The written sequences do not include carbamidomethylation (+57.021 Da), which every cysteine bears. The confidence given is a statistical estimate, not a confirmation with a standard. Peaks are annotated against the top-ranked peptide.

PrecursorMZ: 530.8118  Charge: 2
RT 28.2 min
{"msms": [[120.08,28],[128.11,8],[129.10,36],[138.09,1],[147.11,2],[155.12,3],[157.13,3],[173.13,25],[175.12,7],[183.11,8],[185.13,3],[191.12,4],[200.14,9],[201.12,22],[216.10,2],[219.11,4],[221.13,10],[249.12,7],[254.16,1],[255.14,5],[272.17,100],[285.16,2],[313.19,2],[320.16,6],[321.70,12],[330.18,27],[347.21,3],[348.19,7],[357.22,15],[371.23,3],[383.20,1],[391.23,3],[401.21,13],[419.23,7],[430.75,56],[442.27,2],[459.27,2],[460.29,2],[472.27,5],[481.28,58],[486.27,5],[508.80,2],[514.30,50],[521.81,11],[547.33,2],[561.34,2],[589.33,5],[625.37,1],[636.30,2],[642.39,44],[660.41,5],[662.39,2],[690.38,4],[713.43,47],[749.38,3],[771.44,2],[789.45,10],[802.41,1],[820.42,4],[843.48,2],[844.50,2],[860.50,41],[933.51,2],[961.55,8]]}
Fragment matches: immonium F at 120.08, a2 at 173.13, y1 at 175.12, b2-H2O at 183.11, int(FA-CO) at 191.12, int(AK) at 200.14, b2 at 201.12, int(FA) at 219.11, int(TF-CO) at 221.13, int(TF) at 249.12, y2-H2O at 254.16, y2-NH3 at 255.14, y2 at 272.17, y5-NH3 2+ at 313.19, int(TFA) at 320.16, y5 2+ at 321.70, b3-H2O at 330.18, int(FAK) at 347.21, b3 at 348.19, y6 2+ at 357.22, int(KLE) at 371.23, y3-H2O at 383.20, a4 at 391.23, y3 at 401.21, b4 at 419.23, y7 2+ at 430.75, int(AKLE) at 442.27, int(FAKL) at 460.29, y8-H2O 2+ at 472.27, y8 2+ at 481.28, y4 at 514.30, p-H2O 2+ at 521.81, b5 at 547.33, y5-NH3 at 625.37, y5 at 642.39, b6 at 660.41, y6 at 713.43, b7-H2O at 771.44, b7 at 789.45, y7-NH3 at 843.48, y7 at 860.50, y8 at 961.55
Plausible peptides:
- VTFAKLEPR (confidence 99%)
Mods: none; Formula: C49H81N13O13; Explained intensity: 88%; Bond coverage: 8 of 8; Measured neutral mass: 1059.609 Da

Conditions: Sample conditions: run type: standard. Fragmentation by HCD. Origin: chemical peptide synthesis.